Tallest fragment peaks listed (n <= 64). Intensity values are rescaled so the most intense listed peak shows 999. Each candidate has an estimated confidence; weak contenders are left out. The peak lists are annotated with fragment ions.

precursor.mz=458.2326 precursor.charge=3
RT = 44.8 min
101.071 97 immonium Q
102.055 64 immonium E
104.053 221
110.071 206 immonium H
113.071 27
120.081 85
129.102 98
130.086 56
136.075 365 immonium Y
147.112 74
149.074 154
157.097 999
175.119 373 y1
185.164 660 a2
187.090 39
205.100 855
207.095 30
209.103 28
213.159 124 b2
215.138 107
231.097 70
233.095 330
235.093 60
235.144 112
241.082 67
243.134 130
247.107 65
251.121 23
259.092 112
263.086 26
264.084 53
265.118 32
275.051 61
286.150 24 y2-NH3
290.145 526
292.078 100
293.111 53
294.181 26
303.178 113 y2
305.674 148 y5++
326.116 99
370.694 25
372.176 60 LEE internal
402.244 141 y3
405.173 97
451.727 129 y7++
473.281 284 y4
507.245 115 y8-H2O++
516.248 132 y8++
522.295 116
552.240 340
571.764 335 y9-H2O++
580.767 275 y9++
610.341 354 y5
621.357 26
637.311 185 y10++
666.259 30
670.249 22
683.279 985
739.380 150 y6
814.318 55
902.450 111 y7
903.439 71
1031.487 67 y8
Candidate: VLEEYEHAVQR
Conf.: high
Modifications: none
Chemical formula: C60H93N17O20
Calculated mass: 1371.6783 Da
Precursor mass error: -1.7 ppm
Share of listed intensity explained: 41%
Bond coverage: 10 of 10
Source protein: 3-oxoacyl-[acyl-carrier-protein] synthase, mitochondrial (OXSM, Q9NWU1)
Protein positions: 284-294
Species: Homo sapiens
Residues whose order the peaks leave open: none

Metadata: Derived from Homo sapiens. Experimental condition: strain: K562; treatment: none (nuclear proteome); extract: nuclear extract, FASP digest; method: label-free, SAX fractionation; fraction: SAX pH 6. Fragmentation method: HCD.